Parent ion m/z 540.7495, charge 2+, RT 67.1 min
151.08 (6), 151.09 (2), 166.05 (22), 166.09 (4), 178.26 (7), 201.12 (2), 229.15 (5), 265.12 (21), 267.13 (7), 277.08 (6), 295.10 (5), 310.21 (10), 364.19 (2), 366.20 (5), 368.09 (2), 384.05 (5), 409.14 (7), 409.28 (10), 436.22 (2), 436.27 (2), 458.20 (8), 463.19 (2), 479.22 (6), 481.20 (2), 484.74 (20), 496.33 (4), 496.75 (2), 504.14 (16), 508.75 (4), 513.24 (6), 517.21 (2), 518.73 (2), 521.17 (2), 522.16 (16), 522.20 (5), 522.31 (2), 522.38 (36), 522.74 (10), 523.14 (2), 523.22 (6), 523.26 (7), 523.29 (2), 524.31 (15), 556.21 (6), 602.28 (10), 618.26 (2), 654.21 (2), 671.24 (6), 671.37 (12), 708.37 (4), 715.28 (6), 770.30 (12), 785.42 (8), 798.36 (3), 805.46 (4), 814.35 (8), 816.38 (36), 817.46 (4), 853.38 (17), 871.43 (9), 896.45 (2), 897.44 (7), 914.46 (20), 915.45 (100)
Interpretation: FPEVEDVVM(+15.99)
Confidence in the match: near certain
Alternative assignments: nothing close
Mods: oxidation on M9
Formula: C48H73N9O17S
Mass error: -0.1 ppm
Organism: Homo sapiens
Neutral mass: 1079.484 Da
Labelled peaks: 166.05 [y1], 201.12 [y2-64], 265.12 [y2], 364.19 [y3], 479.22 [y4], 508.75 [parent-64^2], 602.28 [b5], 798.36 [b7-18], 816.38 [b7], 897.44 [b8-18], 915.45 [b8]
Probably co-isolated: LPVVDFNEM(+15.99)/2 at m/z 540.26, with 295.10 [y2], 310.21 [b3], 409.14 [y3], 409.28 [b4], 524.31 [b5], 556.21 [y4], 671.24 [y5], 671.37 [b6], 770.30 [y6], 785.42 [b7], 914.46 [b8]

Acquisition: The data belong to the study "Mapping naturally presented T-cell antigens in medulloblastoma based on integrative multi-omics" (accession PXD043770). Origin (species): Homo sapiens. Immunopeptidomics atlas of medulloblastoma: HLA class I and class II peptides were immunoprecipitated from tumors of patients and sequenced by LC-MS/MS to find tumor-associated antigens, compared against a benign immunopeptidome database and integrated with transcriptomic and epigenetic data. Each tumor gives HLA class I and, for some, class II eluates, often with repeated injections. Conditions of this sample: material: brain tumor tissue; clinical group: medulloblastoma; extract: HLA class I immunoprecipitation (W6/32). Was there a digestion step? No, the peptides were measured without protease treatment. The fragmentation method was CID, and the measurements were made on Orbitrap Fusion Lumos.